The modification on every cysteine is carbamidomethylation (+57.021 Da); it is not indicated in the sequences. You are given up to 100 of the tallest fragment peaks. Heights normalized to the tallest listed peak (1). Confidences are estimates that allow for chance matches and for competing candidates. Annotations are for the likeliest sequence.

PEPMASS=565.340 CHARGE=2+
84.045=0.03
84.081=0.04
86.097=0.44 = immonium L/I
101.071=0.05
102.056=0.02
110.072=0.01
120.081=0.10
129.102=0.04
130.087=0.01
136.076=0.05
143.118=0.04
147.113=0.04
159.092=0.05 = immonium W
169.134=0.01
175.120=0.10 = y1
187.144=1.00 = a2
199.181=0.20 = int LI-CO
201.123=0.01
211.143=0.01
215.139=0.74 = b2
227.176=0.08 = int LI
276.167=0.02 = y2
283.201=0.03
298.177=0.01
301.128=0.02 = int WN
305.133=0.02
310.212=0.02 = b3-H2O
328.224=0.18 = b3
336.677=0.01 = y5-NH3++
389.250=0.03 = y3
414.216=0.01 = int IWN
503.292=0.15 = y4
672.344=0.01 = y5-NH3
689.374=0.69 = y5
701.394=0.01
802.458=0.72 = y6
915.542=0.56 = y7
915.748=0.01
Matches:
#1 TLIIWNLTR (confidence 99%)
Modified residues: none; Calculated mass: 1128.6655 Da; Intensity explained: 90%; Backbone bonds with an ion: 7 of 8; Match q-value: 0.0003

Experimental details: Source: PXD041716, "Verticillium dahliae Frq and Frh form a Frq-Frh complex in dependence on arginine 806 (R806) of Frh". Sample from Verticillium dahliae JR2. Experimental condition: strain: JR2; material: mycelium; medium: simulated xylem medium; time: 2 days; extract: GFP pull-down eluate. enzyme=trypsin. Recorded on Q Exactive HF. Fragments with a clear isotope pattern were recalculated as singly charged ions.